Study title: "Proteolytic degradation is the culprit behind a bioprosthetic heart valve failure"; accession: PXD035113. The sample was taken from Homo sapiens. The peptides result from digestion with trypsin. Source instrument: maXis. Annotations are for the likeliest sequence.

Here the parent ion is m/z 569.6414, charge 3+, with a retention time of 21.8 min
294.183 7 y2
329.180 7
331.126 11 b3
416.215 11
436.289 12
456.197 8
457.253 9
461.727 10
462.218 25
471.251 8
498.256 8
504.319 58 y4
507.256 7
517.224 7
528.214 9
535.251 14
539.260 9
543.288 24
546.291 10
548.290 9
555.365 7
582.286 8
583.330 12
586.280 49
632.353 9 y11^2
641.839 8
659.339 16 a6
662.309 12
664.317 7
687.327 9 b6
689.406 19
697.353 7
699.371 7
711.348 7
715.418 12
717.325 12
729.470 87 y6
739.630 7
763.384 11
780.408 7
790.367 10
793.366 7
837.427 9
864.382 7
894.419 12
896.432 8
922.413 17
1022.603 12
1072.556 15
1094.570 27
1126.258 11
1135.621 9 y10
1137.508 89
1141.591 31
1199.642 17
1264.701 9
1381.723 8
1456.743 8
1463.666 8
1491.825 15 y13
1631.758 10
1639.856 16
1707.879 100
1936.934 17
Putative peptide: TNDIKDAGYPKPIFK
Confidence: near certain
Modified residues: none
Share of listed intensity explained: 21%
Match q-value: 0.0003
Stretches of unproven order: T1-N2, A7-Y9, P10-K11, P12-I13, F14-K15